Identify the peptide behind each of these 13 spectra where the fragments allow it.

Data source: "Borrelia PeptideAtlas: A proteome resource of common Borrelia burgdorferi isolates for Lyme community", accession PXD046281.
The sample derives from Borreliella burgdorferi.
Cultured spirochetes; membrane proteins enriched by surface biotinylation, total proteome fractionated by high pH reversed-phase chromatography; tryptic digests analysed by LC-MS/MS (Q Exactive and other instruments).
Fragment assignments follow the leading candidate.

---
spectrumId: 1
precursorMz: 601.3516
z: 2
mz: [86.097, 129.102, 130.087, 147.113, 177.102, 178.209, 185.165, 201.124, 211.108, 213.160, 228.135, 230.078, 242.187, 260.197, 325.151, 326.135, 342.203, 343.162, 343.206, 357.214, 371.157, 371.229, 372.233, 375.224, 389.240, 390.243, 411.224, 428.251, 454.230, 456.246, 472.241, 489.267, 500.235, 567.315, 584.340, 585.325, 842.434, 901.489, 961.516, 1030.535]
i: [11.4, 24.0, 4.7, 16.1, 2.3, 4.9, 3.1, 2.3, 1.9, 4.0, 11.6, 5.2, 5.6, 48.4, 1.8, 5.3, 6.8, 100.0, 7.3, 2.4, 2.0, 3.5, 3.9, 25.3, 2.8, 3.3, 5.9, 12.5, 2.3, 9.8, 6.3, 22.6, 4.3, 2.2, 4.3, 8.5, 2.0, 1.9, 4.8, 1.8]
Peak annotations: no ion series assigned
Proposed sequence: unidentified
Observed mass: 1200.689 Da

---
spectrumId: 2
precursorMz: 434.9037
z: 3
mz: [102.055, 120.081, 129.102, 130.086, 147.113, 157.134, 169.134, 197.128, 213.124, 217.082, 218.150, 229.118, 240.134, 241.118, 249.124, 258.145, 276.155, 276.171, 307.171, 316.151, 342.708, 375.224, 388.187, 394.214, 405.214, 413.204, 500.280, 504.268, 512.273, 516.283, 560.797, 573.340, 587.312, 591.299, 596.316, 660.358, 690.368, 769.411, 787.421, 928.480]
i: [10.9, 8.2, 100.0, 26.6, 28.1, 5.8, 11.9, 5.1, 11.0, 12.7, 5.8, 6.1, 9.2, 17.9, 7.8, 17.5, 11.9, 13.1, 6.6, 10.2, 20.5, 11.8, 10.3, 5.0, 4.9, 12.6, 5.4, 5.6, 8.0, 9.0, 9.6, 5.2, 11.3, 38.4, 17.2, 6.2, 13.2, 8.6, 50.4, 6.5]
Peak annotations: no ion series assigned
Proposed sequence: none found
Observed mass: 1301.689 Da

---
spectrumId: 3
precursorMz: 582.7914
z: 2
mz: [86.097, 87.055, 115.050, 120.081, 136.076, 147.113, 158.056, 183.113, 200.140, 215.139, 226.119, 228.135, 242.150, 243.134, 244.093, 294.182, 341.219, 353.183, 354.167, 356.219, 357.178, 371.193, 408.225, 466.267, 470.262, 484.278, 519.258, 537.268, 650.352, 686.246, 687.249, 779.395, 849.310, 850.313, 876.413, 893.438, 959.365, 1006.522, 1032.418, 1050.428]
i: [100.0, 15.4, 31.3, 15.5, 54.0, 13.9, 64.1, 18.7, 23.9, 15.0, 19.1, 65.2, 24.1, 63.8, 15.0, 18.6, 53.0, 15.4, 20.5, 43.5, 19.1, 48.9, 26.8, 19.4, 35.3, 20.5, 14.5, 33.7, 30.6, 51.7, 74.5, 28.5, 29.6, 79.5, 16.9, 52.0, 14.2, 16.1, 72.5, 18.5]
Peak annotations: no ion series assigned
Proposed sequence: no peptide assigned
Observed mass: 1163.568 Da

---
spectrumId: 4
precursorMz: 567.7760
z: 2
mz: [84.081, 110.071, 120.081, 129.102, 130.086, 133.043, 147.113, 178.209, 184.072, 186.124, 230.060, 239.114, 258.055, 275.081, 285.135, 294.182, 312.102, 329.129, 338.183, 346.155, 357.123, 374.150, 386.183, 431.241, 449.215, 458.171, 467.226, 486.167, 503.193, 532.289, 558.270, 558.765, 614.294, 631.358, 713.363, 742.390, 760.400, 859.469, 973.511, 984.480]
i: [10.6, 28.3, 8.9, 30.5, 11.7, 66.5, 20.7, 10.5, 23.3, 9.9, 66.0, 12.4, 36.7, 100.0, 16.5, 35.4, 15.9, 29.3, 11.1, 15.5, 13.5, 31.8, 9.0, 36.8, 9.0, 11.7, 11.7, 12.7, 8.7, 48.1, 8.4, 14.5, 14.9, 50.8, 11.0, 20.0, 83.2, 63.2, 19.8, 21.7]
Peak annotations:
275.081  b2
760.400  y6
133.043  a1
859.469  y7
631.358  y5
532.289  y4
431.241  y3
258.055  b2-NH3
294.182  y2
374.150  b3
129.102  y1-H2O
110.071  imm. H
147.113  y1
742.390  y6-H2O
973.511  y8
285.135  int(HF)
346.155  a3
558.765  prec-NH3²⁺
357.123  b3-NH3
486.167  b4-NH3
239.114  int(TH)
130.086  y1-NH3
467.226  int(EVTH)
338.183  int(VTH)
84.081  imm. K-NH3
386.183  int(THF)
120.081  imm. F
503.193  b4
558.270  prec-H2O²⁺
Proposed sequence: C(+57.02)NVEVTHFK at M+1, probability 99%
Observed mass: 1133.537 Da (M+1 peak)

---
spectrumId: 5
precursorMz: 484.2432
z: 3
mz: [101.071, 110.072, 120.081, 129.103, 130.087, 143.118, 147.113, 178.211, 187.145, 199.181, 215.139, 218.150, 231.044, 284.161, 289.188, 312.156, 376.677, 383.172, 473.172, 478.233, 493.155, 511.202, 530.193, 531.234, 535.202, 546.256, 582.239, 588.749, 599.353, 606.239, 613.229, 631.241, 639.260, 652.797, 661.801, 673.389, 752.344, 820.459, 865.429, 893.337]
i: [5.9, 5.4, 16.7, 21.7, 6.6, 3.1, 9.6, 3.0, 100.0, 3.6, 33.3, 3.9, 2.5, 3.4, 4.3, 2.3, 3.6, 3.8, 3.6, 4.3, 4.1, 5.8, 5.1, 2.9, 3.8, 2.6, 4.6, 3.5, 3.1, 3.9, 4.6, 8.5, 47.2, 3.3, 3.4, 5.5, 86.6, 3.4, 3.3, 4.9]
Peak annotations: no ion series assigned
Proposed sequence: not identified
Observed mass: 1449.708 Da

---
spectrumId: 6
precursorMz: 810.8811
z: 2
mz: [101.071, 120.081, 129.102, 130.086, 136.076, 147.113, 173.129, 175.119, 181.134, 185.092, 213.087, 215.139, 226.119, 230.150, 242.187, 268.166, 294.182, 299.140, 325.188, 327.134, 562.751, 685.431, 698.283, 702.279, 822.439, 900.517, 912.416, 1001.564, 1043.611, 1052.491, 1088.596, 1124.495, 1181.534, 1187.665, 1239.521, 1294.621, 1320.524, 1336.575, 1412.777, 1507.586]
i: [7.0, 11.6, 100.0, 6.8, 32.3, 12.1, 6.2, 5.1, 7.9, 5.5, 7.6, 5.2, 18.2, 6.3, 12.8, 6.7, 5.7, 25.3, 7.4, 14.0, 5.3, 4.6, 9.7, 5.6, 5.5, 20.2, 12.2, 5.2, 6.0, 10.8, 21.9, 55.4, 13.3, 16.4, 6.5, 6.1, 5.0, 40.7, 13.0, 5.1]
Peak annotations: no ion series assigned
Proposed sequence: no reliable match
Observed mass: 1619.748 Da

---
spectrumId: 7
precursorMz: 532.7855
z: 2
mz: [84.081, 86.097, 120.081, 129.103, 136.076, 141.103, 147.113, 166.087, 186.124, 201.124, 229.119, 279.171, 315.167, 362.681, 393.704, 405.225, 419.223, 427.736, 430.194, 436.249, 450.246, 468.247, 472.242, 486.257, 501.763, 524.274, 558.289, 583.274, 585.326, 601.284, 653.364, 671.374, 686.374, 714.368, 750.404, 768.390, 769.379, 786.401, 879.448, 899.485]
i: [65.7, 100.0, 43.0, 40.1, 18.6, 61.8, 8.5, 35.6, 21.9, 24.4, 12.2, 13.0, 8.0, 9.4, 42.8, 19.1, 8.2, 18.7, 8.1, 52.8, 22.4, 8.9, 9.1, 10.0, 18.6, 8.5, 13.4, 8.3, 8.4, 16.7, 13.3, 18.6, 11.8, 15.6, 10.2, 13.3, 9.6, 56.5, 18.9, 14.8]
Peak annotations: no ion series assigned
Proposed sequence: none found
Observed mass: 1063.556 Da

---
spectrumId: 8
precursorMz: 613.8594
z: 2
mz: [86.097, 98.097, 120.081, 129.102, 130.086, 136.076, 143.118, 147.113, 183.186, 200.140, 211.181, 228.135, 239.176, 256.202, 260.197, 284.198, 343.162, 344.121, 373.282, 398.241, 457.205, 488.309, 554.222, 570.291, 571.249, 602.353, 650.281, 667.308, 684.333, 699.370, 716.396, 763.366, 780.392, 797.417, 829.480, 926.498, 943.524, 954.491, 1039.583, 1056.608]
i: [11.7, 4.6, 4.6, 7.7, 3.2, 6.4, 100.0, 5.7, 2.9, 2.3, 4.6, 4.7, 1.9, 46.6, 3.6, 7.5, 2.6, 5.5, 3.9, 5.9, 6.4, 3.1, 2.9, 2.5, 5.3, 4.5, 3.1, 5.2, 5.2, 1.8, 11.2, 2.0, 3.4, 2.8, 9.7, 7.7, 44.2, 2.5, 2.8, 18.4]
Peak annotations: no ion series assigned
Proposed sequence: not identified
Observed mass: 1225.704 Da

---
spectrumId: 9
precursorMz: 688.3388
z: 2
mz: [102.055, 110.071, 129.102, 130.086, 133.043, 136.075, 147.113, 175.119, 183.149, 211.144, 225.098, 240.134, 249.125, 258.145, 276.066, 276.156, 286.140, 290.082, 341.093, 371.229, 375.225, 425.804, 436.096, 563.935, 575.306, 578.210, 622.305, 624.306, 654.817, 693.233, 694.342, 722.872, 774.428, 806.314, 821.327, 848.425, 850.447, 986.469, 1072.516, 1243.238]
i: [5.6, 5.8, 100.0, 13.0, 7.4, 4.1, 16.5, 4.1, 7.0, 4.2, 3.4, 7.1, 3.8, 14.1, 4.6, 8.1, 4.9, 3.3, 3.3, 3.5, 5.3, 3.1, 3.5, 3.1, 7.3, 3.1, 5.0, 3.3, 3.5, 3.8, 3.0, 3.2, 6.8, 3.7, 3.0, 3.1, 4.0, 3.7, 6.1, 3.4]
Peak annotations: no ion series assigned
Proposed sequence: unassigned
Observed mass: 1374.663 Da

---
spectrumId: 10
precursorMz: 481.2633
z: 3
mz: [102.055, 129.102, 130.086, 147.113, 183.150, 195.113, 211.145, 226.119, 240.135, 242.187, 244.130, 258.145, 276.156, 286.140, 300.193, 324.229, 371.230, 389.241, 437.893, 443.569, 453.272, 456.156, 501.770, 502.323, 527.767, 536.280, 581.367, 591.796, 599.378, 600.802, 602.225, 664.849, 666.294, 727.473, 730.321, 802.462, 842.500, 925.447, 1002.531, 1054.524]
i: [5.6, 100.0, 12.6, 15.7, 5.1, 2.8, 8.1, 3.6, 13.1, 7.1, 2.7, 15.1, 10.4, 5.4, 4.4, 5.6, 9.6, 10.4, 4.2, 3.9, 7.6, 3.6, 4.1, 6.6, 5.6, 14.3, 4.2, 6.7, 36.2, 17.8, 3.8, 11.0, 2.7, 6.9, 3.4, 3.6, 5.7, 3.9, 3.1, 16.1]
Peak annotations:
129.102  y1-H2O
147.113  y1
258.145  b2
240.135  b2-H2O
130.086  y1-NH3
371.230  b3
453.272  int(PIIE)
727.473  y6
842.500  y7
102.055  imm. E
324.229  int(PII)
581.367  int(PIIEK)
Proposed sequence: (+42.01)-KSLNN(+0.98)N(+0.98)PIIEKK, probability 55%; alternatively (+42.01)-KSLN(+0.98)NN(+0.98)PIIEKK, probability 25%
Localization is not certain.
Observed mass: 1440.768 Da

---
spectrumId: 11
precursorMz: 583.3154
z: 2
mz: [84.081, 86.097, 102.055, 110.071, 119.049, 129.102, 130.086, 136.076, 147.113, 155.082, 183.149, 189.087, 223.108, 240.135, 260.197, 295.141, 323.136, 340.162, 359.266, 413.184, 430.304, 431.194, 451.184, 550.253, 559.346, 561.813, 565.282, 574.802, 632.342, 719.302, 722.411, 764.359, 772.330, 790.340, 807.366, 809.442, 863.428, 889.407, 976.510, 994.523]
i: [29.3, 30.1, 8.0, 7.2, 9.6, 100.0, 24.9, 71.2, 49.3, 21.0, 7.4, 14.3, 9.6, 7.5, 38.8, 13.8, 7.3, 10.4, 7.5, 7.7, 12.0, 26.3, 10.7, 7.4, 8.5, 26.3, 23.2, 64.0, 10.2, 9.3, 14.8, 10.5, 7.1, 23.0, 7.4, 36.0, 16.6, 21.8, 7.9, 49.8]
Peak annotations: no ion series assigned
Proposed sequence: unidentified
Observed mass: 1164.616 Da

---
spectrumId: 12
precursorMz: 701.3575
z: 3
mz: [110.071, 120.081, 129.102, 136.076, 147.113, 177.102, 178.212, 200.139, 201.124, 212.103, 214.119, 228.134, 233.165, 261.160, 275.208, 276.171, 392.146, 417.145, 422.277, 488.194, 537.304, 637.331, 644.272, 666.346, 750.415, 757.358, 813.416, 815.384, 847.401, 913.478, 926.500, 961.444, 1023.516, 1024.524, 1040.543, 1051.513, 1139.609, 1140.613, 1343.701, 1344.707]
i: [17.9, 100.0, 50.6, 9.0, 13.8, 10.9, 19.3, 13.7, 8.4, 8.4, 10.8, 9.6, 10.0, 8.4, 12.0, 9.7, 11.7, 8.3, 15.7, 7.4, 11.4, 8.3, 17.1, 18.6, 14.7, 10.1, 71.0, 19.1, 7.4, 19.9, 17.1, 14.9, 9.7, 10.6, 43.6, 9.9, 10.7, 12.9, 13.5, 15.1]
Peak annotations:
120.081  imm. F
813.416  y6
129.102  y1-H2O
1040.543  y8
666.346  y5
644.272  b6
926.500  y7
422.277  y3
1344.707  y11 isotope
961.444  b9
147.113  y1
200.139  int(NI-CO)
1343.701  y11
1140.613  y9 isotope
275.208  y2
392.146  int(FED)
537.304  y4
214.119  int(VN)
1139.609  y9
1024.524  y8-NH3 isotope
757.358  b7
233.165  int(IF-CO)
276.171  int(FK)
1023.516  y8-NH3
228.134  int(NI)
212.103  b2
261.160  int(IF)
417.145  int(PM(+15.99)GD)
Proposed sequence: NPM(+15.99)GDLIGFVNIFEDFKK at M+2, probability 99%
Observed mass: 2101.051 Da (M+2 peak)

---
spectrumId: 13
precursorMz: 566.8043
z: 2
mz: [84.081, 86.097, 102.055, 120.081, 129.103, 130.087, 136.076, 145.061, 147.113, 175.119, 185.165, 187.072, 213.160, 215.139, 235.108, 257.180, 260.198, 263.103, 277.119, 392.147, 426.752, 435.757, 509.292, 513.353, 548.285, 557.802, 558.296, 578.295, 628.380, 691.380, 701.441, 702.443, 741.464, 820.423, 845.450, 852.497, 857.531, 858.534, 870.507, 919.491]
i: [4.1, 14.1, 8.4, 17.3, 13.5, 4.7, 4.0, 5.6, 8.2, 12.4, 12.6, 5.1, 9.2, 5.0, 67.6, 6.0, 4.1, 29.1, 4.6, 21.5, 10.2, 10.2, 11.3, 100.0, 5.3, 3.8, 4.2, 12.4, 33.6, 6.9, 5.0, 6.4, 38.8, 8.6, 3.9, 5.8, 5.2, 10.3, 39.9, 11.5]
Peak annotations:
513.353  y4
235.108  a2
870.507  y7
741.464  y6
628.380  y5
263.103  b2
392.147  b3
120.081  imm. F
86.097  imm. L/I
175.119  y1
509.292  y8²⁺
426.752  y7-H2O²⁺
435.757  y7²⁺
102.055  imm. E
257.180  y4²⁺
852.497  y7-H2O
277.119  int(FE)
558.296  prec-NH3²⁺
84.081  imm. K-NH3
557.802  prec-H2O²⁺
Proposed sequence: N(+0.98)FELDPIKR, probability 99%
Observed mass: 1131.594 Da